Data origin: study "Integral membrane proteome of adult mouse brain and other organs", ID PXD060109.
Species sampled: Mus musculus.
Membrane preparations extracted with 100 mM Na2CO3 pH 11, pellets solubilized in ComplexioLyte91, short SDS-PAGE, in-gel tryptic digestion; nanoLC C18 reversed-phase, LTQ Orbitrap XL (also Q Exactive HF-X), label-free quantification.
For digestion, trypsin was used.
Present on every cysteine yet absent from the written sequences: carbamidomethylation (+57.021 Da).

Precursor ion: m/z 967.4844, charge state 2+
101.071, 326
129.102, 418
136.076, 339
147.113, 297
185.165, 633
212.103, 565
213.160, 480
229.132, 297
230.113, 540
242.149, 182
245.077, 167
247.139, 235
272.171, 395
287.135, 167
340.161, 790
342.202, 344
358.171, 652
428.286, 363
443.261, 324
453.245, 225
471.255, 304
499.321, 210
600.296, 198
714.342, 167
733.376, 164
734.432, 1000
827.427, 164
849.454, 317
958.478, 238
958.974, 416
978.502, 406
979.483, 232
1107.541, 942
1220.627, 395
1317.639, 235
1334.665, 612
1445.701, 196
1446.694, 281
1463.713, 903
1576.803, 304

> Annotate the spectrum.
101.07 is a2, 129.10 is y1-H2O, 147.11 is y1, 212.10 is b3-H2O, 230.11 is b3, 242.15 is int. QI, 245.08 is int. ED, 287.14 is int. GTQ, 340.16 is b4-H2O, 358.17 is b4, 443.26 is a5, 453.25 is b5-H2O, 471.26 is b5, 600.30 is b6, 714.34 is b7, 734.43 is y6, 827.43 is b8, 849.45 is y7, 958.48 is precursor-H2O++, 958.97 is precursor-NH3++, 978.50 is y8, 1107.54 is y9, 1220.63 is y10, 1317.64 is y11-NH3, 1334.67 is y11, 1445.70 is y12-H2O, 1446.69 is y12-NH3, 1463.71 is y12, 1576.80 is y13

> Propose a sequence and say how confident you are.
AGTQIENIEEDFRNGLK
Reliability: 99%

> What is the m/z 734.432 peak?
m/z 734.432 is labelled y6, which refers to the last 6 residues (FRNGLK), charge 1+.